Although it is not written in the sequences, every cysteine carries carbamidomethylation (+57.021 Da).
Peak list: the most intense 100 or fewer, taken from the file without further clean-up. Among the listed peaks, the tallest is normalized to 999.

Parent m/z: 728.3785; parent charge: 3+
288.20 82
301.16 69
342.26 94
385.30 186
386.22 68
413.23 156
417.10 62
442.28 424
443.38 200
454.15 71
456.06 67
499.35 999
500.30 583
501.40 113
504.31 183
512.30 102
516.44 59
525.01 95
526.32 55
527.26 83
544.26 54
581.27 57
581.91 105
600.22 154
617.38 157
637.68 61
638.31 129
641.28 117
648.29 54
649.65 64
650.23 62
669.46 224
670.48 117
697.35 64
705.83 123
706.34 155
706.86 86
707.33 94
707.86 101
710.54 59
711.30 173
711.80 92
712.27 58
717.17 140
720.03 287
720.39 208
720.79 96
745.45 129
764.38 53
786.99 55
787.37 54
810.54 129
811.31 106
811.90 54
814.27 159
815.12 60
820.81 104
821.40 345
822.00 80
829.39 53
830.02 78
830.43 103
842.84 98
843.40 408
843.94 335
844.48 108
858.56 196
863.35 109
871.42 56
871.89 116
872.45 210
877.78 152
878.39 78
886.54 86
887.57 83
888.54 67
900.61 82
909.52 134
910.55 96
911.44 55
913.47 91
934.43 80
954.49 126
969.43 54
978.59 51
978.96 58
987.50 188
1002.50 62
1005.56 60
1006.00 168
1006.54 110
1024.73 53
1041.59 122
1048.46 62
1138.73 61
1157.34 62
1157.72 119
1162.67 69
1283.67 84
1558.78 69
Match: LGVKPSDLVLDCGCGIGGPLR - 0.99
Error: -4.7 ppm; Share of listed intensity explained: 26%; From protein: Methyltransferase (AB1Y20_017901, A0AB34JLY3); Residues: 104-124; Residues whose order the peaks leave open: L1-D7, D11-C12, G15-I16, L20-R21
What each peak is:
- y5, 499.35
- y4, 442.28
- b16²⁺, 843.40
- y7, 669.46
- y3, 385.30
- b9, 909.52
- b8, 810.54
- y7 13C, 670.48
- b9 13C, 910.55
- y9, 886.54
- y2, 288.20
- y3 13C, 386.22
- b7, 697.35
- b12²⁺, 649.65
- y11²⁺, 581.27
- b17²⁺, 871.42
- y8, 829.39

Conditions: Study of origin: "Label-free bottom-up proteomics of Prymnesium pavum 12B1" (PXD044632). The sample was prepared from Prymnesium parvum. Sample conditions: strain: 12B1; material: lyophilized cell pellet; extract: tryptic peptides (urea/SDS lysate). Proteolytic enzyme: trypsin. For these measurements the instrument was Orbitrap Fusion and fragmentation was done by CID. MS2 resolution: low (0.5 m/z tolerance).